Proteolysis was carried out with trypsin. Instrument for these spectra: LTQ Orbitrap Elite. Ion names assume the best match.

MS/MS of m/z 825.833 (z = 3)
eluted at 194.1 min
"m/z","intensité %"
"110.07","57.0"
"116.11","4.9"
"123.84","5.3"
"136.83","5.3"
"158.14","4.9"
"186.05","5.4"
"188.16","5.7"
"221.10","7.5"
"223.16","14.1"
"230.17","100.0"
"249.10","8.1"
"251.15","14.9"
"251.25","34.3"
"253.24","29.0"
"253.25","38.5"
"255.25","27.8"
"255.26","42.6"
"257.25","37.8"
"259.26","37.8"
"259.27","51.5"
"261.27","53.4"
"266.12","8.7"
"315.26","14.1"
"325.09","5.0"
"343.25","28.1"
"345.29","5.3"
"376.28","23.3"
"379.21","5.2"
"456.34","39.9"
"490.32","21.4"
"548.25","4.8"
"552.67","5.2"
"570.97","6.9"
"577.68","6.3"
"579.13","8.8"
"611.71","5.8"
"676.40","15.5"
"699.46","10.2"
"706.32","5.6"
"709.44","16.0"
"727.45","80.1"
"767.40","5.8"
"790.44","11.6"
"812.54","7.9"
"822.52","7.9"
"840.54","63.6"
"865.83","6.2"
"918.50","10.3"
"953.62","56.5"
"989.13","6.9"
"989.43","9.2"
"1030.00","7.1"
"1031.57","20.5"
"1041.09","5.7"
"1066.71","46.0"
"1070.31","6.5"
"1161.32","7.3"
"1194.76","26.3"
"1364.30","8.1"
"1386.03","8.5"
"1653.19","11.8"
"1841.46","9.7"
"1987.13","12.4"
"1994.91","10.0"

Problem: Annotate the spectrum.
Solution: [(376.28, "y1 +K(+229.16)"), (490.32, "y2 +N"), (676.40, "y3 +W"), (790.44, "y4 +N"), (918.50, "y5 +Q"), (1031.57, "y6 +L"), (343.25, "b1 +(+229.16)-L"), (456.34, "b2 +L"), (727.45, "b5 +PSS"), (840.54, "b6 +I"), (953.62, "b7 +L"), (1066.71, "b8 +L"), (1194.76, "b9 +Q"), (709.44, "b5-H2O"), (822.52, "b6-H2O"), (315.26, "a1"), (699.46, "a5"), (812.54, "a6"), (223.16, "HL-CO internal"), (251.15, "HL internal"), (266.12, "QH internal"), (379.21, "LQH internal"), (110.07, "Imm-H"), (230.17, "tag ion")]

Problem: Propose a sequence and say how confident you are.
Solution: (+229.16)-LLPSSILLQHLLQNWNK(+229.16)
Match confidence: secure

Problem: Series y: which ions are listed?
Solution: y1, y2, y3, y4, y5 and y6.

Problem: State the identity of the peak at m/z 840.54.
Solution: Ion: b6. m/z: 840.54. Corresponds to the first 6 residues (LLPSSI), charge 1+.

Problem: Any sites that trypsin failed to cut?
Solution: No missed sites.

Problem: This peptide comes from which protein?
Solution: Transmembrane protein 214 (MGAL_10B007178, A0A8B6EA93), residues 402 to 418.